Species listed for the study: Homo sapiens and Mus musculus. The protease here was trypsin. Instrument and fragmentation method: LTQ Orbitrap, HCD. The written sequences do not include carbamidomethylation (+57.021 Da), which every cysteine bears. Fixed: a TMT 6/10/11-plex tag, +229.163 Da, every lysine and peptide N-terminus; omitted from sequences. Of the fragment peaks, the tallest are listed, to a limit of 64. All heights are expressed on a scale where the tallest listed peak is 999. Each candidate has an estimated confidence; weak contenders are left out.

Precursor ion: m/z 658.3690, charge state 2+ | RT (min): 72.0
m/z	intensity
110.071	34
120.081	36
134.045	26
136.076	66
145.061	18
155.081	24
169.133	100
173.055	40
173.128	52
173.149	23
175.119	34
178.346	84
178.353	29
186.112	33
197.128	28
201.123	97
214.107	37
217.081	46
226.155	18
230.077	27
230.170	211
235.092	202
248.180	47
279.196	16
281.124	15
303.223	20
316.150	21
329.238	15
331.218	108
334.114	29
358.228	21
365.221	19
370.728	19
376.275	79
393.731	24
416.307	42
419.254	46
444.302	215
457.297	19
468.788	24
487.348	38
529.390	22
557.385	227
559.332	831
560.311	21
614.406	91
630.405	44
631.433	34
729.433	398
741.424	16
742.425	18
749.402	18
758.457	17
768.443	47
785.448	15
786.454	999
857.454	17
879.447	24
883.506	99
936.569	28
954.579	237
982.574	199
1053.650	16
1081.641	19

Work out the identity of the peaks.
mz,ion
134.045,y1
145.061,int. GD-28
155.081,int. GP
169.133,int. PV-28
173.055,int. GD
173.128,int. VT-28
197.128,int. PV
201.123,int. VT
217.081,y2-18
230.077,int. GDG
230.170,cleaved tag
235.092,y2
303.223,a1
316.150,y3-18
331.218,b1
416.307,a2
444.302,b2
529.390,a3
557.385,b3
614.406,b4
729.433,b5
758.457,a6
768.443,b6-18
786.454,b6
883.506,b7
954.579,a8
982.574,b8
1053.650,a9
1081.641,b9

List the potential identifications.
TLLGDGPVVTD (confidence 99%)

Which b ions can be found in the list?
b1, b2, b3, b4, b5, b6, b7, b8 and b9.